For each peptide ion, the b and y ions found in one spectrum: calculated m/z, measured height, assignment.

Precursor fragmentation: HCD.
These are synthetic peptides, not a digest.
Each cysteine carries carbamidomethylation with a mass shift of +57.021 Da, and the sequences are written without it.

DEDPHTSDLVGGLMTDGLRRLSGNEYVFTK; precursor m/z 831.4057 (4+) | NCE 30
147.113 52 y1
245.077 35 b2
248.160 59 y2
360.104 38 b3
395.229 21 y3
449.165 3 b8 2+
457.157 10 b4
494.297 4 y4
528.295 4 y13 3+
547.302 100 y14 3+
594.215 27 b5
657.361 8 y5
663.007 4 y17 3+
695.263 19 b6
719.709 6 y19 3+
738.716 16 y20 3+
771.739 11 y21 3+
782.295 5 b7
789.385 5 b22 3+
809.434 28 y22 3+
820.449 22 y14 2+
847.776 19 y23 3+
876.786 55 y24 3+
889.421 16 b25 3+
897.322 13 b8
900.446 13 y7
910.469 90 y25 3+
928.487 6 y16 2+
943.775 21 b26 3+
956.155 29 y26 3+
957.468 8 y8
976.798 33 b27 3+
988.506 32 y27 3+
1010.406 16 b9
1025.821 24 b28 3+
1059.503 16 b29 3+
1079.060 7 y19 2+
1107.570 27 y20 2+
1157.105 9 y21 2+
1157.584 10 y10
1365.200 5 y25 2+
1683.717 7 b16

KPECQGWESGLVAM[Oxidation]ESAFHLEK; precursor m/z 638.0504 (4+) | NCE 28
147.113 100 y1
226.155 31 b2
258.118 11 b4 2+
276.155 28 y2
337.187 17 y5 2+
443.697 18 b7 2+
526.298 39 y4
554.261 45 y9 2+
589.779 70 y10 2+
636.305 27 y17 3+
643.287 24 b5
673.367 24 y5
695.855 21 y12 2+
700.308 82 b6
724.366 25 y13 2+
744.404 33 y6
767.882 54 y14 2+
831.436 46 y7
832.403 56 y15 2+
886.388 50 b7
960.479 49 y8
1107.514 28 y9
1178.551 44 y10

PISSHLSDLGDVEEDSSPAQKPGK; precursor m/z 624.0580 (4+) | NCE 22
147.113 6 y1
211.144 28 b2
261.637 15 b5 2+
301.187 17 y3
318.179 45 b6 2+
361.695 27 b7 2+
363.219 65 y7 2+
406.735 7 y8 2+
419.209 42 b8 2+
429.282 6 y4
450.251 18 y9 2+
457.897 4 y13 3+
475.751 31 b9 2+
504.261 15 b10 2+
507.764 12 y10 2+
522.267 24 b5
552.941 7 y16 3+
561.775 55 b11 2+
572.286 20 y11 2+
611.309 40 b12 2+
636.807 35 y12 2+
657.988 16 y19 3+
675.830 30 b13 2+
686.341 17 y13 2+
725.430 65 y7
740.352 16 b14 2+
743.855 15 y14 2+
761.696 100 y22 3+
772.365 68 y15 2+
797.865 27 b15 2+
799.391 32 y23 3+
812.462 12 y8
828.907 24 y16 2+
837.410 8 b8
884.897 7 b17 2+
886.421 21 y17 2+
929.937 47 y18 2+
986.479 6 y19 2+
1014.521 5 y10
1122.543 10 b11